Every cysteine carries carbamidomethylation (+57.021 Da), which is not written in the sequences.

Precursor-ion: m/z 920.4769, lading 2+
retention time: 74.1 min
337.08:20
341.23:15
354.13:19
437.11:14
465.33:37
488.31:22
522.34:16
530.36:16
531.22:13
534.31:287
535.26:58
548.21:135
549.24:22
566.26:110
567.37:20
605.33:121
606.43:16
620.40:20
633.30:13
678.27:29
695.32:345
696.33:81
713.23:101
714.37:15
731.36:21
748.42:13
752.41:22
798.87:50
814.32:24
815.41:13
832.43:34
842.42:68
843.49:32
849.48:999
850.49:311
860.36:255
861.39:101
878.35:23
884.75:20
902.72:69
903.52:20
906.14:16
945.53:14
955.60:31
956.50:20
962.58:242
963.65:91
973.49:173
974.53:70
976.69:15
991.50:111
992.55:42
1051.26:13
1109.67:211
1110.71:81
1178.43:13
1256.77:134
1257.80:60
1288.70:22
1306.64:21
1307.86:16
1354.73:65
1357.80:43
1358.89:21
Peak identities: 534.31 = y4 | 605.33 = y5 +A | 752.41 = y6 +F | 849.48 = y7 +P | 962.58 = y8 +L | 1109.67 = y9 +F | 1256.77 = y10 +F | 1357.80 = y11 +T | 731.36 = b6 | 878.35 = b7 +F | 991.50 = b8 +L | 1306.64 = b11 +PFA | 832.43 = y7-NH3 | 337.08 = b3-H2O | 465.33 = b4-H2O | 566.26 = b5-H2O | 713.23 = b6-H2O | 860.36 = b7-H2O | 973.49 = b8-H2O | 1288.70 = b11-H2O | 535.26 = y4 isotope | 606.43 = y5 isotope | 850.49 = y7 isotope | 963.65 = y8 isotope | 992.55 = b8 isotope | 1110.71 = y9 isotope | 1257.80 = y10 isotope | 1358.89 = y11 isotope
Likeliest peptide: EPQQTFFLPFAPYVR (prob. 99%)
Modifications: none; Elemental formula: C90H126N20O22; Error: +2.0 ppm; Intensity explained: 71%; Bond coverage: 8 of 14; Protein: Uncharacterized protein (Tb10.26.0585, Q389K3); Protein positions: 95-109; Observed mass: 1838.939 Da; Order taken from the database: E1-Q4, P12-R15

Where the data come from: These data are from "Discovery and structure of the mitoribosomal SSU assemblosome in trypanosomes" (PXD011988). The sample was taken from Trypanosoma brucei brucei TREU927. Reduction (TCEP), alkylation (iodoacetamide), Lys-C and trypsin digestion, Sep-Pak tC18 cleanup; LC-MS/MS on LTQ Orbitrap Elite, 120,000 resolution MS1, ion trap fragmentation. Experimental condition: strain: TREU927; material: affinity-purified mitoribosomal small subunit assembly intermediate. Peptides were produced with trypsin as the protease. The spectra were recorded on LTQ Orbitrap Elite. Low-resolution MS/MS; allow 0.5 m/z on fragment masses.